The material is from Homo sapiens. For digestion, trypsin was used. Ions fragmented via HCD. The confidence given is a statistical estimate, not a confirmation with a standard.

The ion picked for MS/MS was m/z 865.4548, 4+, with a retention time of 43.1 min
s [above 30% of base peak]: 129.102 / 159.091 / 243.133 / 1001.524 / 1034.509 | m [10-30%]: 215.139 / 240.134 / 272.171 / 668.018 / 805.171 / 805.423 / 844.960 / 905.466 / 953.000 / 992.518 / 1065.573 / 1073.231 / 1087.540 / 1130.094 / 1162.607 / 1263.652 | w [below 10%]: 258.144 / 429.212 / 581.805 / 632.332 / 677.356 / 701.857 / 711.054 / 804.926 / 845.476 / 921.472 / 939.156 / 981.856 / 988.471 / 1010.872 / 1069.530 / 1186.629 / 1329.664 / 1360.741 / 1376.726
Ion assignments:
y(1)-18 129.10
imm. W 159.09
a(2) 215.14
int EK-18 240.13
b(2) 243.13
int EK 258.14
b(3) 429.21
y(10)^2+ 581.81
y(11)^2+ 632.33
y(18)^3+ 668.02
y(6) 677.36
y(28)^4+ 804.93
y(28)^4+ isotope 805.17
y(28)^4+ 2nd isotope 805.42
y(15)^2+ 844.96
y(8) 905.47
b(16)^2+ 921.47
y(25)^3+ 939.16
y(17)^2+ 953.00
y(26)^3+ 981.86
b(8) 988.47
y(18)-18^2+ 992.52
y(18)^2+ 1001.52
y(27)^3+ 1010.87
y(9) 1034.51
y(19)^2+ 1065.57
b(9)-18 1069.53
b(9) 1087.54
y(20)^2+ 1130.09
y(10) 1162.61
y(21)^2+ 1186.63
y(11) 1263.65
b(11) 1329.66
y(12) 1376.73
Proposed sequence: IEWSKNETVIEKPTDALQITKEEVSRSEAK
Match confidence: confident
Could also be: nothing close
Mass error: -1.1 ppm
Bonds covered: 18 of 29
Protein's organism: Homo sapiens
Measured neutral mass: 3457.790 Da
Order not shown by the fragments: I1-E2, N6-T8, T14-D15, L17-Q18, E23-V24, S25-K30